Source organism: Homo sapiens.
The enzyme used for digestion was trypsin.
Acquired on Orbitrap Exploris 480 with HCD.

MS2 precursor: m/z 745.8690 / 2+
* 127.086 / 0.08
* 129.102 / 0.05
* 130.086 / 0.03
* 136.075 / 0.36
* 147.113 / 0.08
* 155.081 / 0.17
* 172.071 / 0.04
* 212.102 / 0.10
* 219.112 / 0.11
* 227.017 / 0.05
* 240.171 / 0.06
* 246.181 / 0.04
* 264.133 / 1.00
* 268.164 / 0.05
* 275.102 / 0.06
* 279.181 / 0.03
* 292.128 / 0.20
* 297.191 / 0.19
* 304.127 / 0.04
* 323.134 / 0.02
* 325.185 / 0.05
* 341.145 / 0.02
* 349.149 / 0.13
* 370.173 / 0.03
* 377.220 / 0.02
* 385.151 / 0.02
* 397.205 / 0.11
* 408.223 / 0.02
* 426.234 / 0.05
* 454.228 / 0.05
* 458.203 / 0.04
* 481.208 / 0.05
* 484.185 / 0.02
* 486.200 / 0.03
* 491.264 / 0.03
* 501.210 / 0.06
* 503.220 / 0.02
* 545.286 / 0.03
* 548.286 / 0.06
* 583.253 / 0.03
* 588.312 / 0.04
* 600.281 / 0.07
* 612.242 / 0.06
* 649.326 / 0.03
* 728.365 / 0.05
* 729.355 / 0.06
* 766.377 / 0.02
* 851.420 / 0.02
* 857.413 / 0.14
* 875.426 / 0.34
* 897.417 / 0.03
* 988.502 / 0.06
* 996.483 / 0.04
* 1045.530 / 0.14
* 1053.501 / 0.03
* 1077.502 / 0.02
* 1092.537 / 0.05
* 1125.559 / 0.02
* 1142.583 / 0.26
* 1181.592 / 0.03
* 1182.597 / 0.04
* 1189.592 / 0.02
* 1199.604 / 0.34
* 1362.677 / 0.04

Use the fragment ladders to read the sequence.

The neutral mass calculated from the precursor m/z 745.8690 and charge 2+ is 1489.723 Da.

Reading the y ions from the C-terminus, with water plus a proton (19.018) as the start:
y1 147.113: +128.095 = K
y2 246.181: +99.068 = V
y3 377.220: +131.039 = M
y4 491.264: +114.044 = N
y5 548.286: +57.022 = G
y6 649.326: +101.040 = T
y8 875.426: +226.100 = possibly E + P (order not shown)
y9 988.502: +113.076 = L/I
y10 1045.530: +57.028 = G
y11 1142.583: +97.053 = P
y12 1199.604: +57.021 = G
y13 1362.677: +163.073 = Y
How far from the last y ion to MH+? 128.05 = A with the terminal +57.02

b series, N-terminal end first, starting from the mass of a proton (1.007):
b2 292.128: +291.121 = possibly Q + Y (order not shown)
b3 349.149: +57.021 = G
b5 503.220: +154.071 = possibly G + P (order not shown)

These steps get as far as (cam)-AYGPGL[gap 226.100]TGNMVK, leaving the gaps open. L is written for L/I.

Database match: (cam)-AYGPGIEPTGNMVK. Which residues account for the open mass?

226.100 Da is EP, whose residues add up to 226.095.
Whole peptide: calculated 1489.724 Da, measured 1489.723.

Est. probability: 0.85
Peak annotations: 127.09 internal GP-CO, 129.10 y1-H2O, 130.09 y1-NH3, 136.08 Y immonium, 147.11 y1, 155.08 internal GP, 172.07 internal GN, 212.10 internal GPG, 246.18 y2, 264.13 a2, 268.16 internal PGI, 292.13 b2, 325.19 internal GPGI, 349.15 b3, 370.17 internal PTGN, 377.22 y3, 397.21 internal PGIE, 491.26 y4, 501.21 internal PTGNM, 503.22 b5, 548.29 y5, 600.28 internal PTGNMV, 649.33 y6, 728.37 y7-H2O, 729.36 y7-NH3, 857.41 y8-H2O, 875.43 y8, 988.50 y9, 1045.53 y10, 1125.56 y11-NH3, 1142.58 y11, 1181.59 y12-H2O, 1199.60 y12, 1362.68 y13